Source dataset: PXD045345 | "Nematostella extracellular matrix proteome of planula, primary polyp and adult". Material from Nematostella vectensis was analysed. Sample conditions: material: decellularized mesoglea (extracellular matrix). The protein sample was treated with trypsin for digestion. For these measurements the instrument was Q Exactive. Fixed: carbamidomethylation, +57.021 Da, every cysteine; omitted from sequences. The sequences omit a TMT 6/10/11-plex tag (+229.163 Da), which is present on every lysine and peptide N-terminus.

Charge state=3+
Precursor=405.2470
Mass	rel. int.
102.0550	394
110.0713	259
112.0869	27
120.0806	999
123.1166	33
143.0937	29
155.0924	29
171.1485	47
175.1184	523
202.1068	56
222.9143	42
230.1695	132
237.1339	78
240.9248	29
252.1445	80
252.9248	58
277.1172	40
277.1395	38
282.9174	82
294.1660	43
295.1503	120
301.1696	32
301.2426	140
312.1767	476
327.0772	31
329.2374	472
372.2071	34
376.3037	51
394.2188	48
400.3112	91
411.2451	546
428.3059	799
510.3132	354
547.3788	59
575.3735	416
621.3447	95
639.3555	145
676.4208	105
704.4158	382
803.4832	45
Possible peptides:
- VVFEVVHR, probability 0.99
PTMs: only the fixed ones; Formula: C54[13C]4H93N14[15N]O13; Monoisotopic mass: 1212.7182 Da; Bond coverage: 7 of 7; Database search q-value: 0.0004; From protein: Kinetochore-associated protein 1 (NEMVEDRAFT_v1g204547, A7RZQ2); Position in protein: 504-511; Taxon: Nematostella vectensis; Neutral mass: 1212.719 Da; Stretches of unproven order: none
Fragment assignments: 102.0550 = immonium E; 110.0713 = immonium H; 112.0869 = immonium R-NH3; 120.0806 = immonium F; 175.1184 = y1; 230.1695 = tag ion; 237.1339 = internal VH; 277.1172 = internal FE; 294.1660 = y2-H2O; 295.1503 = y2-NH3; 301.2426 = a1; 312.1767 = y2; 329.2374 = b1; 394.2188 = y3-NH3; 400.3112 = a2; 411.2451 = y3; 428.3059 = b2; 510.3132 = y4; 547.3788 = a3; 575.3735 = b3; 621.3447 = y5-H2O; 639.3555 = y5; 676.4208 = a4; 704.4158 = b4; 803.4832 = b5